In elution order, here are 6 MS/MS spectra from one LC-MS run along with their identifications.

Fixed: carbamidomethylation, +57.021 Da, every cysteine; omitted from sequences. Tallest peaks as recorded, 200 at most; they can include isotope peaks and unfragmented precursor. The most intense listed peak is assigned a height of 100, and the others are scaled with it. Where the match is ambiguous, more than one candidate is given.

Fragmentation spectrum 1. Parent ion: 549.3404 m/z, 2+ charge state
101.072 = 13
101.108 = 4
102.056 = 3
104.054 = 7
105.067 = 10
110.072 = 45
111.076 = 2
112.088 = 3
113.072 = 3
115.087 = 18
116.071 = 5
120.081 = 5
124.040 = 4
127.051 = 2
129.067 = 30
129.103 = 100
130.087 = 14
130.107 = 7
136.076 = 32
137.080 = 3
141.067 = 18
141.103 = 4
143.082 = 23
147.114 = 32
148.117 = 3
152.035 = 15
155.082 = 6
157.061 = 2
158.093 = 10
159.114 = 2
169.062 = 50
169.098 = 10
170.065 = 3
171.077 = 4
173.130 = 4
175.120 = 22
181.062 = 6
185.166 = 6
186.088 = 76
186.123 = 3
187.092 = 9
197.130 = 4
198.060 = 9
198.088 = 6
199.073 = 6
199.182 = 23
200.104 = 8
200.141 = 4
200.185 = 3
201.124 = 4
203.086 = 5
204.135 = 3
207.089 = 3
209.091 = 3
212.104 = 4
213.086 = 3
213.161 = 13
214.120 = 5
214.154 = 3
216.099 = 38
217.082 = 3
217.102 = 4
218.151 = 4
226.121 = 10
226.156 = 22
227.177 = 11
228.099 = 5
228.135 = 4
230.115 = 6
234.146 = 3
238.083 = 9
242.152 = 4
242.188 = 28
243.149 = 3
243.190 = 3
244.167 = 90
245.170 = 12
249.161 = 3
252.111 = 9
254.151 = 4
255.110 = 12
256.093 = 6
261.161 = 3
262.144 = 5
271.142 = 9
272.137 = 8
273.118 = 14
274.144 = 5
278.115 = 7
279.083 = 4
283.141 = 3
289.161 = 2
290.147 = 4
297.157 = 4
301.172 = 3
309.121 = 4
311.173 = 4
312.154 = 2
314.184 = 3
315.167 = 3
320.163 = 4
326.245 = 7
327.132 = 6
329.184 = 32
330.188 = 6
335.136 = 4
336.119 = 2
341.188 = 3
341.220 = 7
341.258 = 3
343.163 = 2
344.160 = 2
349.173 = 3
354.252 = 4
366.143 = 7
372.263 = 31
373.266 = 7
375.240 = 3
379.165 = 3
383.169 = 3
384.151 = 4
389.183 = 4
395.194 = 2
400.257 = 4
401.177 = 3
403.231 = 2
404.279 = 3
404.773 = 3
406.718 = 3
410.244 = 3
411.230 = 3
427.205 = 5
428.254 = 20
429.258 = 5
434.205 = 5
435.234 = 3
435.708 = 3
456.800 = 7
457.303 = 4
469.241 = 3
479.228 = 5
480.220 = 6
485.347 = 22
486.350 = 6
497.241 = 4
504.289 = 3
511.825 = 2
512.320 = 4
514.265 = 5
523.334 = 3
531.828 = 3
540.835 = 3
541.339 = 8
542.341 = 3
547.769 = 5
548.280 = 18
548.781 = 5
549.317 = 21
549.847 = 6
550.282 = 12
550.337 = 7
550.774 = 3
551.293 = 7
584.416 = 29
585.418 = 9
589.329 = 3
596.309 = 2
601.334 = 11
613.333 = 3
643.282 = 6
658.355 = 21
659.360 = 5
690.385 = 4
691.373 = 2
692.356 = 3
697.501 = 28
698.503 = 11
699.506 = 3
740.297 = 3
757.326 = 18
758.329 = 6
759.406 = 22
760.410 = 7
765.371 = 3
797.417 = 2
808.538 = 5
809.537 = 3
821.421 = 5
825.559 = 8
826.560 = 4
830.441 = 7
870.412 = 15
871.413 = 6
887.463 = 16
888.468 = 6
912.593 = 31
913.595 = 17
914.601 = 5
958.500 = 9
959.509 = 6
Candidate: GQSQLVLKPK
Assignment confidence: 99%
Other possibilities: none close
Fragment assignments: 101.072 is immonium Q, 101.108 is immonium K, 129.103 is y1-H2O+, 130.087 is y1-NH3+, 130.107 is y1-H2O+ M+1, 147.114 is y1+, 148.117 is y1+ M+1, 158.093 is a2+, 169.062 is b2-NH3+, 170.065 is b2-NH3+ M+1, 186.088 is b2+, 187.092 is b2+ M+1, 226.156 is y2-H2O+, 244.167 is y2+, 245.170 is y2+ M+1, 255.110 is b3-H2O+, 256.093 is b3-NH3+, 273.118 is b3+, 311.173 is SQL-H2O internal, 326.245 is LVL internal, 329.184 is SQL internal, 330.188 is SQL internal M+1, 341.220 is QLV internal, 341.258 is VLK internal, 344.160 is QSQ internal, 354.252 is y3-H2O+, 372.263 is y3+, 373.266 is y3+ M+1, 383.169 is b4-H2O+, 384.151 is b4-NH3+, 401.177 is b4+, 404.773 is y7-NH3++, 428.254 is SQLV internal, 429.258 is SQLV internal M+1, 456.800 is y8++, 457.303 is y8++ M+1, 485.347 is y4+, 486.350 is y4+ M+1, 497.241 is b5-NH3+, 511.825 is y9-H2O++, 512.320 is y9-NH3++, 514.265 is b5+, 584.416 is y5+, 585.418 is y5+ M+1, 596.309 is b6-NH3+, 613.333 is b6+, 697.501 is y6+, 698.503 is y6+ M+1, 699.506 is y6+ M+2, 808.538 is y7-NH3+, 809.537 is y7-NH3+ M+1, 825.559 is y7+, 826.560 is y7+ M+1, 912.593 is y8+, 913.595 is y8+ M+1, 914.601 is y8+ M+2

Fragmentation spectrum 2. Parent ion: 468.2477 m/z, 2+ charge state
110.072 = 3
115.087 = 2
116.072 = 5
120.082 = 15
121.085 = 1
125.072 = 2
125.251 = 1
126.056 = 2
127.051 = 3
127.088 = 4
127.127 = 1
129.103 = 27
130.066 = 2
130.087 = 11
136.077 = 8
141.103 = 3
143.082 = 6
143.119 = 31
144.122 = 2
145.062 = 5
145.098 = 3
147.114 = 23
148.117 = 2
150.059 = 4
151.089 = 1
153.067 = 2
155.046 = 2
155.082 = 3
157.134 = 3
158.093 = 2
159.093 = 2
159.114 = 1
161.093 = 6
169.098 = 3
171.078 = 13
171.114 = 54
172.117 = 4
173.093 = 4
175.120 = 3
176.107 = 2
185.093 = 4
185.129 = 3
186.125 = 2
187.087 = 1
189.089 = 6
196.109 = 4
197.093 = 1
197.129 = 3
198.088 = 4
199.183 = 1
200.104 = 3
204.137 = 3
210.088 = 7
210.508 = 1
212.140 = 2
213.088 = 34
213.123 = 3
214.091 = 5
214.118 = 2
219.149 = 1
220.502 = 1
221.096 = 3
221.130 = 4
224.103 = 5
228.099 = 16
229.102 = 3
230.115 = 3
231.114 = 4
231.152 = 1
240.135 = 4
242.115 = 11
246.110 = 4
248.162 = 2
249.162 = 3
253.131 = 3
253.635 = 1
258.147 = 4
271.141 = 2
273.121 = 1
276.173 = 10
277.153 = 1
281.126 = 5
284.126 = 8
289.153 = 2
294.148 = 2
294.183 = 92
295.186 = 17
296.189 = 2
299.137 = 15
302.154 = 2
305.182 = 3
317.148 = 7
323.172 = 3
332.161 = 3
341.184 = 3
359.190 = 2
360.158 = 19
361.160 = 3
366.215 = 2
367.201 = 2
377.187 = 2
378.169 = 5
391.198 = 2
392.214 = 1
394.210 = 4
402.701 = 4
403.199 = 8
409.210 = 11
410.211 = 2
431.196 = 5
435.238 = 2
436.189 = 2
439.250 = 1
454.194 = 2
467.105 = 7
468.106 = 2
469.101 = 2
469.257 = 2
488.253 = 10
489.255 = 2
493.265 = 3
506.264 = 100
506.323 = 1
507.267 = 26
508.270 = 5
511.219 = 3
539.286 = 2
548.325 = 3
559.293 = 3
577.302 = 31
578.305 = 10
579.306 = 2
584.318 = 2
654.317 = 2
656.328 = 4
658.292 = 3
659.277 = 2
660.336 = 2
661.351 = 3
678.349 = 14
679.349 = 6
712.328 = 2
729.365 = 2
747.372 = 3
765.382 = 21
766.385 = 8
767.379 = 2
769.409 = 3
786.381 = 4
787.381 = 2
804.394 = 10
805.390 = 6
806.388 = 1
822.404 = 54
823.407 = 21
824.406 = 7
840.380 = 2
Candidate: LGSTAPDFK
Assignment confidence: 99%
Other possibilities: none close
Fragment assignments: 120.082 is immonium F, 121.085 is immonium F M+1, 127.051 is GS-H2O internal, 129.103 is y1-H2O+, 130.087 is y1-NH3+, 141.103 is AP-CO internal, 143.119 is a2+, 144.122 is a2+ M+1, 145.062 is GS internal, 145.098 is TA-CO internal, 147.114 is y1+, 148.117 is y1+ M+1, 155.082 is TA-H2O internal, 161.093 is ST-CO internal, 169.098 is AP internal, 171.078 is ST-H2O internal, 171.114 is b2+, 172.117 is b2+ M+1, 173.093 is TA internal, 185.093 is PD-CO internal, 189.089 is ST internal, 213.088 is PD internal, 214.091 is PD internal M+1, 228.099 is GST-H2O internal, 229.102 is GST-H2O internal M+1, 240.135 is b3-H2O+, 246.110 is GST internal, 258.147 is b3+, 276.173 is y2-H2O+, 277.153 is y2-NH3+, 284.126 is APD internal, 289.153 is y5++, 294.183 is y2+, 295.186 is y2+ M+1, 296.189 is y2+ M+2, 317.148 is GSTA internal, 341.184 is b4-H2O+, 360.158 is PDF internal, 361.160 is PDF internal M+1, 391.198 is y3-H2O+, 402.701 is y8-H2O++, 409.210 is y3+, 410.211 is y3+ M+1, 431.196 is APDF internal, 488.253 is y4-H2O+, 489.255 is y4-H2O+ M+1, 506.264 is y4+, 507.267 is y4+ M+1, 508.270 is y4+ M+2, 559.293 is y5-H2O+, 577.302 is y5+, 578.305 is y5+ M+1, 579.306 is y5+ M+2, 660.336 is y6-H2O+, 678.349 is y6+, 679.349 is y6+ M+1, 747.372 is y7-H2O+, 765.382 is y7+, 766.385 is y7+ M+1, 804.394 is y8-H2O+, 805.390 is y8-H2O+ M+1, 806.388 is y8-H2O+ M+2, 822.404 is y8+, 823.407 is y8+ M+1, 824.406 is y8+ M+2

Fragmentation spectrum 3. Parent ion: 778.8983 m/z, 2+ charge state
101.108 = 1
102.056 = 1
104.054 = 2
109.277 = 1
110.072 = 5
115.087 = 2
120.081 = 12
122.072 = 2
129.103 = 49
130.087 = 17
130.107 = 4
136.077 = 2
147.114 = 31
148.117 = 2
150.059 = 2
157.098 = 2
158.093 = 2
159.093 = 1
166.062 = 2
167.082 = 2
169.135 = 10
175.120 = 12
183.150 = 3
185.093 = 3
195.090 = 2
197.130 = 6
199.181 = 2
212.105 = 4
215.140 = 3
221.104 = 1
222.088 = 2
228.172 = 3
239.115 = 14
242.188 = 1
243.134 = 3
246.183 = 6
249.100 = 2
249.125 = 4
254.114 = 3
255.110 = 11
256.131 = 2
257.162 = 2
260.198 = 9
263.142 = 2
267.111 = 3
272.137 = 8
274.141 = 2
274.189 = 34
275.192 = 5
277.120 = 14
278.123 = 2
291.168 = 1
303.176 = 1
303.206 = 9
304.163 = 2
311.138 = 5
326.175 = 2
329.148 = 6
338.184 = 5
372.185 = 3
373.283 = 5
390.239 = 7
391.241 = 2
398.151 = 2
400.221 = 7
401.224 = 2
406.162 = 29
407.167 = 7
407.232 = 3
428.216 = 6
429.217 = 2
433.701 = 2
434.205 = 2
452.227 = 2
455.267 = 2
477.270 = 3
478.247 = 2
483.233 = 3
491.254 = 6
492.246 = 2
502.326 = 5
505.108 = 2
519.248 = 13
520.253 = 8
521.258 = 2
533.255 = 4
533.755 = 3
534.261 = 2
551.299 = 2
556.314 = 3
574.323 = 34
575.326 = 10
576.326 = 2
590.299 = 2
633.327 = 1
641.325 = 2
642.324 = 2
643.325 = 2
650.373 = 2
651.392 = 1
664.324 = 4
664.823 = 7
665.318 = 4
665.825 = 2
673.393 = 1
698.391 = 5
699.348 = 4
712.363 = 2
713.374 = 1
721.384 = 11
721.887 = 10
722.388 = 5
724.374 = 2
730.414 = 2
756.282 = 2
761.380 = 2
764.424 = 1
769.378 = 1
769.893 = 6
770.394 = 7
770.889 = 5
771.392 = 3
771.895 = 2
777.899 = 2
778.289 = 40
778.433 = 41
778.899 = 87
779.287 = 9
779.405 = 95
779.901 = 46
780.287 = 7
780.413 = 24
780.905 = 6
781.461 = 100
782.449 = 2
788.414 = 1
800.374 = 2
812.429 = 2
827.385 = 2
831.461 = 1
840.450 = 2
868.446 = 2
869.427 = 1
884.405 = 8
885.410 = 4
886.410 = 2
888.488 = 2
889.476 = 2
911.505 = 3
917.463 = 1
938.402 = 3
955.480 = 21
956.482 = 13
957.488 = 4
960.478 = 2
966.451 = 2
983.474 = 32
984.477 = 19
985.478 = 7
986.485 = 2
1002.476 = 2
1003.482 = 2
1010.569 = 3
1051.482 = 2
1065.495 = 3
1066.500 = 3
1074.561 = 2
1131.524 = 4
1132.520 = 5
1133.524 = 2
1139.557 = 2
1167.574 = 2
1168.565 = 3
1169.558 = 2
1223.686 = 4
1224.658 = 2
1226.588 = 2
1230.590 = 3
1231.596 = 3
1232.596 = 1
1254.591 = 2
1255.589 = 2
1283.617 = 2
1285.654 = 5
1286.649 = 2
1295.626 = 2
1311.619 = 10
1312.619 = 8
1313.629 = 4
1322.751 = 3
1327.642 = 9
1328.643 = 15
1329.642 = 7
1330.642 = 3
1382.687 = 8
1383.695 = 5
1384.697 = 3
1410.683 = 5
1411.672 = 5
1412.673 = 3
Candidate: DRPNWGTGVPSSGVK
Assignment confidence: 99%
Other possibilities: none close
Fragment assignments: 101.108 is immonium K, 129.103 is y1-H2O+, 130.087 is y1-NH3+, 130.107 is y1-H2O+ M+1, 147.114 is y1+, 148.117 is y1+ M+1, 159.093 is immonium W, 228.172 is y2-H2O+, 246.183 is y2+, 255.110 is b2-NH3+, 272.137 is b2+, 303.206 is y3+, 329.148 is PSSG internal, 390.239 is y4+, 391.241 is y4+ M+1, 407.232 is y9-H2O++, 428.216 is PSSGV internal, 429.217 is PSSGV internal M+1, 433.701 is b8-H2O++, 434.205 is b8-H2O++ M+1, 477.270 is y5+, 483.233 is b4+, 492.246 is b9++, 556.314 is y6-H2O+, 574.323 is y6+, 575.326 is y6+ M+1, 576.326 is y6+ M+2, 673.393 is y7+, 721.384 is y14++, 721.887 is y14++ M+1, 722.388 is y14++ M+2, 730.414 is y8+, 769.893 is precursor-H2O++, 770.394 is precursor-H2O++ M+1, 770.889 is precursor-H2O++ M+2, 771.392 is precursor-H2O++ M+3, 778.899 is precursor++, 779.405 is precursor++ M+1, 779.901 is precursor++ M+2, 827.385 is b7+, 831.461 is y9+, 884.405 is b8+, 885.410 is b8+ M+1, 886.410 is b8+ M+2, 888.488 is y10+, 955.480 is a9+, 956.482 is a9+ M+1, 957.488 is a9+ M+2, 966.451 is b9-NH3+, 983.474 is b9+, 984.477 is b9+ M+1, 985.478 is b9+ M+2, 986.485 is b9+ M+3, 1074.561 is y11+, 1254.591 is b12+, 1255.589 is b12+ M+1, 1283.617 is a13+, 1285.654 is y13+, 1286.649 is y13+ M+1, 1311.619 is b13+, 1312.619 is b13+ M+1, 1313.629 is b13+ M+2, 1382.687 is a14+, 1383.695 is a14+ M+1, 1384.697 is a14+ M+2, 1410.683 is b14+

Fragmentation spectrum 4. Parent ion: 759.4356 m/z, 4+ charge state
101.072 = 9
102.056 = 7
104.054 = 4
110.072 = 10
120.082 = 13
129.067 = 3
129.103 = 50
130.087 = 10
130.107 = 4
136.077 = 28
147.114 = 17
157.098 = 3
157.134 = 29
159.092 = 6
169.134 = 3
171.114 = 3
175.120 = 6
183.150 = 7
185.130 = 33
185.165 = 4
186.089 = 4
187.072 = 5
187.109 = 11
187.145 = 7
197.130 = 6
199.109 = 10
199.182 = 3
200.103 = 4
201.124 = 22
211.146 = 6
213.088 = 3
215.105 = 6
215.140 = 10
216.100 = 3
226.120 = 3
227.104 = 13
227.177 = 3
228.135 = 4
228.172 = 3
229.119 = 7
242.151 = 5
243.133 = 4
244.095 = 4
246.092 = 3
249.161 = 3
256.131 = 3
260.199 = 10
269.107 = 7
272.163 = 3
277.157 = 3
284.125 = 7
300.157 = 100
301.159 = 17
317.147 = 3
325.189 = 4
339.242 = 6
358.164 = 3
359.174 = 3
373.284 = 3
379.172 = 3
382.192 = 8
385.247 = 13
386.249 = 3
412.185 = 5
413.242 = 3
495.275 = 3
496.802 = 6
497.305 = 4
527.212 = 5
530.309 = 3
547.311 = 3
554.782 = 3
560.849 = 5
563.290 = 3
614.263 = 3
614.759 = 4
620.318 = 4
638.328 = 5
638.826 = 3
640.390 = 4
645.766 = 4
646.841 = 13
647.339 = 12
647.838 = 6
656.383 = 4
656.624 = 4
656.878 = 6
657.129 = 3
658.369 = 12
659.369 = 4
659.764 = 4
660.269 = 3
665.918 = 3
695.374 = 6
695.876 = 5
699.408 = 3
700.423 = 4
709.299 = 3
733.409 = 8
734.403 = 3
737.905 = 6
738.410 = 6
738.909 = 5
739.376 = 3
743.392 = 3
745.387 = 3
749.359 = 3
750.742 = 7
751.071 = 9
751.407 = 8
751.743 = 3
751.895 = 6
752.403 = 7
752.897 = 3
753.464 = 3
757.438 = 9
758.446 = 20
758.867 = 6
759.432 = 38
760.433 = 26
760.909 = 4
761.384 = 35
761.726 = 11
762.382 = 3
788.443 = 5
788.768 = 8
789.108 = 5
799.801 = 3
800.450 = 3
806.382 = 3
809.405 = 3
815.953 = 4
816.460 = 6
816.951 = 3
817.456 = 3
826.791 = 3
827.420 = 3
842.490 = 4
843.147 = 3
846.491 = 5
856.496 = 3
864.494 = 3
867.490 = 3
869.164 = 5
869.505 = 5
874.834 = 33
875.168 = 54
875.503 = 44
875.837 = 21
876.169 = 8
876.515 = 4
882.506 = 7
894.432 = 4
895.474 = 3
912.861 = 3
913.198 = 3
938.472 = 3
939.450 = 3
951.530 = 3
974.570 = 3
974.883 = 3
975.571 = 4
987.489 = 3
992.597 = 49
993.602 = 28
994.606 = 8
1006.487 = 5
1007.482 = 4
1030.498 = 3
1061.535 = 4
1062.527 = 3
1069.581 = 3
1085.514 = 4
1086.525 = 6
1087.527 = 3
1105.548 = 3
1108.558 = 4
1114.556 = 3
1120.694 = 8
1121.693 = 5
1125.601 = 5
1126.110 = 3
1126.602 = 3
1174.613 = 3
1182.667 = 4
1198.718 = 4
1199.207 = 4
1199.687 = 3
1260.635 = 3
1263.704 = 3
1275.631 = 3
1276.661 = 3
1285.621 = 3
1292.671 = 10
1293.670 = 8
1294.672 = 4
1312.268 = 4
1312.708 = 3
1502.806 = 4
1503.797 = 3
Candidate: LADLPEGQDIVRPVSNPLKPSGHLQILK
Assignment confidence: 90%
Other possibilities: none close
Fragment assignments: 101.072 is immonium Q, 102.056 is immonium E, 110.072 is immonium H, 129.103 is y1-H2O+, 130.087 is y1-NH3+, 130.107 is y1-H2O+ M+1, 147.114 is y1+, 157.134 is a2+, 185.130 is b2+, 187.145 is y3++, 260.199 is y2+, 272.163 is a3+, 284.125 is PEG internal, 300.157 is b3+, 301.159 is b3+ M+1, 325.189 is NPL internal, 339.242 is PLK internal, 373.284 is y3+, 379.172 is PSGH internal, 385.247 is a4+, 386.249 is a4+ M+1, 412.185 is PEGQ internal, 413.242 is b4+, 496.802 is y9++, 497.305 is y9++ M+1, 527.212 is PEGQD internal, 560.849 is y10++, 620.318 is PSGHLQ internal, 665.918 is y12++, 759.432 is precursor++++, 842.490 is y23+++, 874.834 is y24+++, 875.168 is y24+++ M+1, 875.503 is y24+++ M+2, 875.837 is y24+++ M+3, 939.450 is b9+, 975.571 is y9-NH3+, 992.597 is y9+, 993.602 is y9+ M+1, 994.606 is y9+ M+2, 1120.694 is y10+, 1121.693 is y10+ M+1

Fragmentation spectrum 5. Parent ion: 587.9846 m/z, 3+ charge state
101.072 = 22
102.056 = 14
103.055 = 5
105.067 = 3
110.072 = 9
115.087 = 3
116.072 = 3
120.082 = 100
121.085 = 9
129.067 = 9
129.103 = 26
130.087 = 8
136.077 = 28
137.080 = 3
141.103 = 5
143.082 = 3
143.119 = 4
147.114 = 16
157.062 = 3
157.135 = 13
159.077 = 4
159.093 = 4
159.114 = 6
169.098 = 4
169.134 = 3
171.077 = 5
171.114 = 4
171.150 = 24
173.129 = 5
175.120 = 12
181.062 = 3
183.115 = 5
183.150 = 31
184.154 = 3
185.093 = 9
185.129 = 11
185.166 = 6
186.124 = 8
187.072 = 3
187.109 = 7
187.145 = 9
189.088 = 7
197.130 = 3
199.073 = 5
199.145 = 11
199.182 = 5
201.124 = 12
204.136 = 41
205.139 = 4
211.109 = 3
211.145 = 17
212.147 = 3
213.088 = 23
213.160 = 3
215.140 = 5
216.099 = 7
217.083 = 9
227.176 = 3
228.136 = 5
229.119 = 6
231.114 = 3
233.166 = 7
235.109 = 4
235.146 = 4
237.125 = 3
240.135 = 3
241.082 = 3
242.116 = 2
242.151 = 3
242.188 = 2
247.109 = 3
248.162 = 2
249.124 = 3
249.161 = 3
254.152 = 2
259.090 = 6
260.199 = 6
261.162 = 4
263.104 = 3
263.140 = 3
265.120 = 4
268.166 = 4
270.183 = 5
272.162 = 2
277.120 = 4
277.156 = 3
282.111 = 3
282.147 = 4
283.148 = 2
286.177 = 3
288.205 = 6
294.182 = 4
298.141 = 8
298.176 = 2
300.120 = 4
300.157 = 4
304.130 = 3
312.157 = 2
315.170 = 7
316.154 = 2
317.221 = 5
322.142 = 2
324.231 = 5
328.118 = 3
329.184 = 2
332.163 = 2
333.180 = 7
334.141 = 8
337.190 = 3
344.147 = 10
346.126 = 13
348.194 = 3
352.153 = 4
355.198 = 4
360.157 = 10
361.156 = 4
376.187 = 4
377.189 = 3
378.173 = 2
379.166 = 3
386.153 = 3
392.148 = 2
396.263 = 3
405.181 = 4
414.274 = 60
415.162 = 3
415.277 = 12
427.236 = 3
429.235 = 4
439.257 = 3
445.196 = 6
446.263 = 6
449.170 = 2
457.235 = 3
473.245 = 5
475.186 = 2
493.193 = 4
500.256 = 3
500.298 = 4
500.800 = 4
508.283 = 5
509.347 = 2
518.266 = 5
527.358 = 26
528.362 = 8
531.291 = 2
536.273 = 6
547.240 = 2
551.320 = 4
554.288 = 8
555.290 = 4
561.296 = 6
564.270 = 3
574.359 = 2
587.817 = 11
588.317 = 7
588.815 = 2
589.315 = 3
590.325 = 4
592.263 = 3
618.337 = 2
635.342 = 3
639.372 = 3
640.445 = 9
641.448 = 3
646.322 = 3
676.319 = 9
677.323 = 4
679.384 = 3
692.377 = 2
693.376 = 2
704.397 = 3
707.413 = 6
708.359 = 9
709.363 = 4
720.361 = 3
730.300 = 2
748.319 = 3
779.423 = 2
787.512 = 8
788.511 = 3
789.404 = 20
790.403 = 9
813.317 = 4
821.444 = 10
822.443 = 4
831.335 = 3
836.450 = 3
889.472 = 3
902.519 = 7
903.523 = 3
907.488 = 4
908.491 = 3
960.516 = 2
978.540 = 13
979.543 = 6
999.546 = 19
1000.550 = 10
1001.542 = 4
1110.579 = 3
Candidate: LASTYVQPILDDIEGK
Assignment confidence: 99%
Other possibilities: none close
Fragment assignments: 101.072 is immonium Q, 102.056 is immonium E, 129.103 is y1-H2O+, 130.087 is y1-NH3+, 136.077 is immonium Y, 137.080 is immonium Y M+1, 147.114 is y1+, 157.135 is a2+, 185.129 is b2+, 186.124 is y2-H2O+, 187.109 is y2-NH3+, 204.136 is y2+, 205.139 is y2+ M+1, 254.152 is b3-H2O+, 272.162 is b3+, 282.147 is IEG-H2O internal, 300.157 is IEG internal, 315.170 is y3-H2O+, 316.154 is y3-NH3+, 324.231 is PIL internal, 333.180 is y3+, 334.141 is STY-H2O internal, 344.147 is LDD internal, 352.153 is STY internal, 355.198 is b4-H2O+, 429.235 is y4-NH3+, 439.257 is PILD internal, 446.263 is y4+, 457.235 is ILDD internal, 508.283 is a5+, 518.266 is b5-H2O+, 536.273 is b5+, 554.288 is PILDD internal, 555.290 is PILDD internal M+1, 561.296 is y5+, 635.342 is b6+, 676.319 is y6+, 677.323 is y6+ M+1, 789.404 is y7+, 790.403 is y7+ M+1, 999.546 is y9+, 1000.550 is y9+ M+1, 1110.579 is y10-NH3+

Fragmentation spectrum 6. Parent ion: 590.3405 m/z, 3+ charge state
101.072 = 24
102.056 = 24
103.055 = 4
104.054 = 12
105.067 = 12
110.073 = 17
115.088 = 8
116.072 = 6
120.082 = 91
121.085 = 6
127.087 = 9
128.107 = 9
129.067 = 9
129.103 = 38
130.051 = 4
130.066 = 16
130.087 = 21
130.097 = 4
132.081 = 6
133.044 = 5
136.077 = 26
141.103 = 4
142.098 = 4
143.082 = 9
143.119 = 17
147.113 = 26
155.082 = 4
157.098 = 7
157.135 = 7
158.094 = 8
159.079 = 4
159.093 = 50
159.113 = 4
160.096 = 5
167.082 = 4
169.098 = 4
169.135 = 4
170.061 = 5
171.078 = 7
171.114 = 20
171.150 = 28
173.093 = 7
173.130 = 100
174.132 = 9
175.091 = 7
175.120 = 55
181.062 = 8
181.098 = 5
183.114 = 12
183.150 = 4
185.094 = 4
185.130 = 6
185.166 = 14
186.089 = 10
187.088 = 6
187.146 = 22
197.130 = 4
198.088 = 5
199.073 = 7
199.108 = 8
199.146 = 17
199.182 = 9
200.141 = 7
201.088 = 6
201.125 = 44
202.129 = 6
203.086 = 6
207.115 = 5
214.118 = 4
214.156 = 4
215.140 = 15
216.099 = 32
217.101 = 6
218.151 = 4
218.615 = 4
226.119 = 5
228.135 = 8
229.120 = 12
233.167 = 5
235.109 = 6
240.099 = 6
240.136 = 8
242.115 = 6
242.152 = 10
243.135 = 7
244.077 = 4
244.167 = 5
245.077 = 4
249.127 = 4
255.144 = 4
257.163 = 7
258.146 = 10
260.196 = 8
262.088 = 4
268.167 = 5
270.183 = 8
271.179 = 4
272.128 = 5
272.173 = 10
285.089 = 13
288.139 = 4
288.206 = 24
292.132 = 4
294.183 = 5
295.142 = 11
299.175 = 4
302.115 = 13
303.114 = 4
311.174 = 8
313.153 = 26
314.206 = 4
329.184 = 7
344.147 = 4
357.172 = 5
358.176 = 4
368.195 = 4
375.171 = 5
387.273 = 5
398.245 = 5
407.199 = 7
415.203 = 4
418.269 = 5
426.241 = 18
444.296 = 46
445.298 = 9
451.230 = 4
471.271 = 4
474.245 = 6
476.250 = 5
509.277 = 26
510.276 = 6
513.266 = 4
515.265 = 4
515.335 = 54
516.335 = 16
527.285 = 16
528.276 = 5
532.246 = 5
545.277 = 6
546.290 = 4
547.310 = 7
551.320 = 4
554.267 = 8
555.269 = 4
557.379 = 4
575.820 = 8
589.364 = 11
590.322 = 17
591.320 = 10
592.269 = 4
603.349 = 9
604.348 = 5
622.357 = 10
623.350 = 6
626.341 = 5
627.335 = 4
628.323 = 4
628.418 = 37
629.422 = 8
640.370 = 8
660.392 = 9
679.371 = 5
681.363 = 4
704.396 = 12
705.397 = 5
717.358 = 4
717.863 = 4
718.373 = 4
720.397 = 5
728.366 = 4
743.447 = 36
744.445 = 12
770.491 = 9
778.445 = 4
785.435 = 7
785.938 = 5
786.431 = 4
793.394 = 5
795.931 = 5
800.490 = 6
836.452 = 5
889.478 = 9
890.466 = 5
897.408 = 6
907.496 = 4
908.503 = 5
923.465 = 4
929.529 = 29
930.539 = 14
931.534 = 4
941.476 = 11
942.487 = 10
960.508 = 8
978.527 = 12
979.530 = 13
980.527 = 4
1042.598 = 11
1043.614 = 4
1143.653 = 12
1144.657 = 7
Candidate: TVPTNLTIWDIAGLVR
Assignment confidence: 99%
Other possibilities: none close
Fragment assignments: 158.094 is y1-NH3+, 159.093 is immonium W, 160.096 is immonium W M+1, 173.130 is a2+, 174.132 is a2+ M+1, 175.120 is y1+, 183.114 is b2-H2O+, 201.125 is b2+, 202.129 is b2+ M+1, 242.152 is IAG internal, 257.163 is y2-NH3+, 270.183 is a3+, 295.142 is PTN-H2O internal, 311.174 is TNL-H2O internal, 313.153 is PTN internal, 329.184 is TNL internal, 387.273 is y3+, 415.203 is IWD internal, 426.241 is PTNL internal, 444.296 is y4+, 445.298 is y4+ M+1, 513.266 is b5+, 515.335 is y5+, 516.335 is y5+ M+1, 527.285 is PTNLT internal, 628.418 is y6+, 629.422 is y6+ M+1, 640.370 is PTNLTI internal, 743.447 is y7+, 744.445 is y7+ M+1, 929.529 is y8+, 930.539 is y8+ M+1, 931.534 is y8+ M+2, 1143.653 is y10+, 1144.657 is y10+ M+1

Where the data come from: Sample origin: Candida albicans. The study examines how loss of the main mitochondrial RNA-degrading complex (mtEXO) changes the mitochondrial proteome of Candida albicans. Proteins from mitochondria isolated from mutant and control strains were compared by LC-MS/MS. Conditions of this sample: material: isolated mitochondria; extract: FASP trypsin digest. The digestion used trypsin. How were the spectra acquired? On LTQ Orbitrap Elite, using HCD.